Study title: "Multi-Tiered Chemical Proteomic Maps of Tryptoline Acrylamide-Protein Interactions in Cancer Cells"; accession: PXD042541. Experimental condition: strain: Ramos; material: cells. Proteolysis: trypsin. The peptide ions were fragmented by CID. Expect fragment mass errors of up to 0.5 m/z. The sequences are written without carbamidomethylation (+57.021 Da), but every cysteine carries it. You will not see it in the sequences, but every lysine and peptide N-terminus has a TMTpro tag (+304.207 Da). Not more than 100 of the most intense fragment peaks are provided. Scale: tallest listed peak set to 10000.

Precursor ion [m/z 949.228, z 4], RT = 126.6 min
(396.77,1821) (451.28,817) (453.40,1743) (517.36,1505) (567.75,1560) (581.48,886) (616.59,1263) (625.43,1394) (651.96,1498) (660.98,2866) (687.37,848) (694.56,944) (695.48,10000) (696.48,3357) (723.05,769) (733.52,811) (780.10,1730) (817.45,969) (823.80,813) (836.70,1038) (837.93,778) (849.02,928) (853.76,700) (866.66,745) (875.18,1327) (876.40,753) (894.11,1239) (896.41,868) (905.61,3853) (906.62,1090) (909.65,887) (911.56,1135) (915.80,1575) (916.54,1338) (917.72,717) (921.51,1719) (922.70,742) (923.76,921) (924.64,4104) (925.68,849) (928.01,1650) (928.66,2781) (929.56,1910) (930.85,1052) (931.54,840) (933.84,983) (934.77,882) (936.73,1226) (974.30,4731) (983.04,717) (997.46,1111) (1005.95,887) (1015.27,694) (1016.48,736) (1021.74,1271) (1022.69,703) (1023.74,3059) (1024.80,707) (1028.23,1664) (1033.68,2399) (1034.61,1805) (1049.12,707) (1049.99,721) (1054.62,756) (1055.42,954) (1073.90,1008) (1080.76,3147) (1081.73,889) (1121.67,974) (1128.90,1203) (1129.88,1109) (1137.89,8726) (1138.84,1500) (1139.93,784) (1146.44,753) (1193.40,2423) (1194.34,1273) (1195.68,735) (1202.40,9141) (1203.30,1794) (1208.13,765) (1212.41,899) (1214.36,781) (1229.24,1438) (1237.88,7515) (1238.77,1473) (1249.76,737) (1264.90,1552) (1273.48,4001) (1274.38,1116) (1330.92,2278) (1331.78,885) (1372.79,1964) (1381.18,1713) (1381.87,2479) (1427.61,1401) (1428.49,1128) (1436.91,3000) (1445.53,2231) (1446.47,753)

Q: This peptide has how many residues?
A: Peptide length = 32 residues.

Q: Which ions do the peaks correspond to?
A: 695.48 [b3], 1202.40 [y22^2+], 1137.89 [y21^2+], 1237.88 [y23^2+], 974.30 [y18^2+], 924.64 [b14^2+], 1273.48 [y24^2+], 905.61 [b5], 696.48 [b3 M+1], 1080.76 [y20^2+], 1023.74 [y19^2+], 1033.68 [b6], 1330.92 [y25^2+], 1445.53 [y27^2+], 1034.61 [b6 M+1], 780.10 [y15^2+], 1381.18 [y26^2+], 894.11 [y17^2+], 906.62 [b5 M+1], 836.70 [y16^2+], 1121.67 [y11], 581.48 [b2], 733.52 [y7], 723.05 [y14^2+], 1249.76 [b8]

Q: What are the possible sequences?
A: {"YLNPLQTDAAENNVCDINSVHGLFATGTIEGR": "almost certain, 99%"}

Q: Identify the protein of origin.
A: Nucleolar protein 10 (NOL10, Q9BSC4), residues 168 to 199.